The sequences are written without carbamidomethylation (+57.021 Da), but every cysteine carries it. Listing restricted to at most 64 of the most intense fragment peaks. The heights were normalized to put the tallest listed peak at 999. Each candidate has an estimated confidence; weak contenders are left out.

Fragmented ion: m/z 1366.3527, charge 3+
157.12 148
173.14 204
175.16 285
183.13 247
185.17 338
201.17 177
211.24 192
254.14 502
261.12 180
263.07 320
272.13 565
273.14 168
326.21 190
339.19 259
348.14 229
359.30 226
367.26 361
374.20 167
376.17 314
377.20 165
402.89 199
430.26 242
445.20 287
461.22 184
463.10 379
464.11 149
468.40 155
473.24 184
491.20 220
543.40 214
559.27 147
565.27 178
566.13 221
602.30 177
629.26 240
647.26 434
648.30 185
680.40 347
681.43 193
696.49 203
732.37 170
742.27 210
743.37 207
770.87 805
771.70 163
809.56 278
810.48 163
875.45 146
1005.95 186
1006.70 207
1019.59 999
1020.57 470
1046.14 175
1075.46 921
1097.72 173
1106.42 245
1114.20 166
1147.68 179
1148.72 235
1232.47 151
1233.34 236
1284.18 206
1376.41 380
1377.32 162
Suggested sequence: LASLM(+15.99)DIDPIYVWTHDSIGLGEDGPTHQPIEHLAALR
How sure: 90%
Formula: C183H282N48O57S; Precursor mass error: -0.0 ppm; Matched intensity: 47%; Cleavages seen: 15 of 36; From protein: Transketolase (tkt, A0QWY0); Position in protein: 477-513; Protein's organism: Mycolicibacterium smegmatis; Observed mass: 4096.036 Da; Stretches of unproven order: L1-A2, L4-D6, I7-D8, P9-D16, S17-I18, G19-D23, G24-H27, P29-I30, A35-L36
Explained peaks: 1019.59 -> y9, 770.87 -> y14++, 272.13 -> b3, 254.14 -> b3-H2O, 1020.57 -> y9 13C, 647.26 -> b6, 367.26 -> b4-H2O, 680.40 -> y6, 185.17 -> b2, 175.16 -> y1, 809.56 -> y7, 1106.42 -> y21++, 430.26 -> y4, 629.26 -> b6-H2O, 1148.72 -> b21-H2O++, 359.30 -> y3, 543.40 -> y5, 681.43 -> y6 13C, 1005.95 -> y19++, 648.30 -> b6 13C, 1147.68 -> y10, 810.48 -> y7 13C, 157.12 -> a2 or y1-H2O, 875.45 -> b8

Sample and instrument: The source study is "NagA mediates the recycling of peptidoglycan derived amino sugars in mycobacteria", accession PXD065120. Organism of origin: Mycolicibacterium smegmatis. Sample details: material: whole cells; medium: Middlebrook 7H9; time: mid-exponential phase (OD600 0.8); genotype: nagA deletion mutant. Digestion protease: trypsin. MS instrument: Orbitrap Fusion. Fragment tolerance: 0.5 m/z.